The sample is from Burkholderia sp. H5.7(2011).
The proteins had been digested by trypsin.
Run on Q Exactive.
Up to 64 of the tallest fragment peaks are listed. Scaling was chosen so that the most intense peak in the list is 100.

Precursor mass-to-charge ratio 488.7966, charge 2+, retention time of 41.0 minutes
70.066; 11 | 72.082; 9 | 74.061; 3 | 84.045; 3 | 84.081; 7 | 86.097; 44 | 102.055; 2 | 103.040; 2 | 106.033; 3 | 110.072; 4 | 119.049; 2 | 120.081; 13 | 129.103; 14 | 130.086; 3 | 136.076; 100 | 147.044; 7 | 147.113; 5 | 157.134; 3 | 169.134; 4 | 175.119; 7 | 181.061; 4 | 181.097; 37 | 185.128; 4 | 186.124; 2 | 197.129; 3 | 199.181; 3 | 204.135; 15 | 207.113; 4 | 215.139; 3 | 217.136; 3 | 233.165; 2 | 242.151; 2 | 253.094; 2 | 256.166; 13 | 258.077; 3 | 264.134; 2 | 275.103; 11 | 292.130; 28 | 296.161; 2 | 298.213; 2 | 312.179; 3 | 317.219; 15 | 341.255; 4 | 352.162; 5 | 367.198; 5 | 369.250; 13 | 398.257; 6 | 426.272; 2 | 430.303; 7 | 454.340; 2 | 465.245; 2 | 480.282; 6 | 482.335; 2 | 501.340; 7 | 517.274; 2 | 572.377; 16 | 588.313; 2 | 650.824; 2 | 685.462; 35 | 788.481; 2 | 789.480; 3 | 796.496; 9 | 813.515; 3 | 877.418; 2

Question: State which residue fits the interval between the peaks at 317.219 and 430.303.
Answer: Observed difference: 113.084. Matching residue: leucine or isoleucine (L/I). Residue mass: 113.084.

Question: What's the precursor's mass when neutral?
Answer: First m/z − 1.00728, then × 2: 975.579 Da.

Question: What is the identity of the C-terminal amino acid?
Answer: The residue is lysine (K).

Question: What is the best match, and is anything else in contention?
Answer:
1. YQLAALLGK: 99%

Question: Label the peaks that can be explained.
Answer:
- 136.076: imm. Y
- 86.097: imm. L/I
- 685.462: y7
- 292.130: b2
- 572.377: y6
- 317.219: y3
- 204.135: y2
- 129.103: y1-H2O
- 256.166: int. LAA
- 369.250: int. LAAL
- 275.103: b2-NH3
- 796.496: y8-NH3
- 84.081: imm. K-NH3
- 501.340: y5
- 430.303: y4
- 480.282: precursor-NH3++
- 147.113: y1
- 185.128: int. LA
- 813.515: y8
- 157.134: int. LA-CO
- 84.045: imm. Q-NH3
- 130.086: y1-NH3
- 264.134: a2
- 186.124: y2-H2O
- 298.213: int. ALL
- 242.151: int. QL

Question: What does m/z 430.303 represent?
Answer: The m/z 430.303 peak is y4, meaning the last 4 residues (LLGK), charge 1+.